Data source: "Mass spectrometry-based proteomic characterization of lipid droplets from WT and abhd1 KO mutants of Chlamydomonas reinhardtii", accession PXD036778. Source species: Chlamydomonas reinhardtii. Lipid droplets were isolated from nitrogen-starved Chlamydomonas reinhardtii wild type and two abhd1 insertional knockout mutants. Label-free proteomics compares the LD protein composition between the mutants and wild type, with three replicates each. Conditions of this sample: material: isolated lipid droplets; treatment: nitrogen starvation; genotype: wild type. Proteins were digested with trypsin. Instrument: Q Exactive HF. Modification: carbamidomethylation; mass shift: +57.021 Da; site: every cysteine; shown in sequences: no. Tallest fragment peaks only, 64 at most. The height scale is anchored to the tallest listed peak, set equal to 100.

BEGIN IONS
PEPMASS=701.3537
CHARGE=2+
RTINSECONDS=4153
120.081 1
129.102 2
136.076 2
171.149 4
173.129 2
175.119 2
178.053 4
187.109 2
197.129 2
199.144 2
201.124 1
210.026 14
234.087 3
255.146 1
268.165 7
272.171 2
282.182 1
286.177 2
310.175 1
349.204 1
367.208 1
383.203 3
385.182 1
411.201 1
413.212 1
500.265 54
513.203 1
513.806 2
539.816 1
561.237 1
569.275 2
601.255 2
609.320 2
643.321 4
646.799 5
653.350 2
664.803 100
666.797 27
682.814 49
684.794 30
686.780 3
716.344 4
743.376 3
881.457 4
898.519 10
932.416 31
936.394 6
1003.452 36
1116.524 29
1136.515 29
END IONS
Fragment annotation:
175.119	y1
187.109	b2
255.146	y2-NH3
268.165	b3-H2O
272.171	y2
286.177	b3
500.265	y4
716.344	y6
932.416	y8
1003.452	y9
1116.524	y10
ID: VSVLASETDPMPR
Estimated confidence: 0.99
Mods: none | Chemical formula: C59H100N16O21S | Calculated monoisotopic mass: 1400.6970 Da | Explained intensity: 34% | From protein: YdbS-like PH domain-containing protein (CHLRE_01g025350v5, A0A2K3E6F2) | Residues: 146-158 | Residues the ladder does not order: V1-S2, S6-E7, T8-D9, P10-M11